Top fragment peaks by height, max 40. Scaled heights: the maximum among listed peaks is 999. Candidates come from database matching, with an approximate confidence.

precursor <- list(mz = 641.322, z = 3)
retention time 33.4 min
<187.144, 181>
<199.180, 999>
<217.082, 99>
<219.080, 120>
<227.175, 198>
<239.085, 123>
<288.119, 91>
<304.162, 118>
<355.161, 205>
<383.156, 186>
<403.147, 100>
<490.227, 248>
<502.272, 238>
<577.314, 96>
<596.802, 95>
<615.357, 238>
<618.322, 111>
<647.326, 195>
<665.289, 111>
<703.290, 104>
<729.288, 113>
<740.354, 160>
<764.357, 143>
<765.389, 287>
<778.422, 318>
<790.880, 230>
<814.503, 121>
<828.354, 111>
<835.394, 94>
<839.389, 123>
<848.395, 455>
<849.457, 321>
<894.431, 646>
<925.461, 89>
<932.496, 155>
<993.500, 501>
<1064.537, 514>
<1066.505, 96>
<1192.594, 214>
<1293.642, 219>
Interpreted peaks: a2 = 199.180; int(DT) = 217.082; b2 = 227.175; int(TGE) = 288.119; y2 = 304.162; int(DTGE) = 403.147; y4 = 490.227; y10^2 = 596.802; y5 = 618.322; y11^2 = 647.326; y13^2 = 740.354; y6 = 765.389; y14^2 = 790.880; y15-H2O^2 = 839.389; y15^2 = 848.395; y7 = 894.431; y8 = 993.500; y9 = 1064.537; y10 = 1192.594; y11 = 1293.642
Putative peptide: LIDTGETQAVEFKGEER (very strong)
Intensity explained: 64% | Backbone bonds with an ion: 12 of 16 | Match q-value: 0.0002 | Protein match: Schlafen AlbA-2 domain-containing protein (CT0676, Q8KEL2) | Location: 9-25 | Stretches of unproven order: G5-E6, G14-E15, E16-R17

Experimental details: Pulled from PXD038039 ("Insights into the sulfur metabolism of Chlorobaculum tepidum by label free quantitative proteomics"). The analysed material came from Chlorobaculum tepidum TLS. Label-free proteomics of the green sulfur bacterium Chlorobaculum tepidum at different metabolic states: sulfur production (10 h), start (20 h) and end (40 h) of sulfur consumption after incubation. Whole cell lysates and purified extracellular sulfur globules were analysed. Recorded for this sample: material: extracellular sulfur globules; time: 20 hours post incubation. Digestion was done with trypsin. Which fragmentation method? HCD.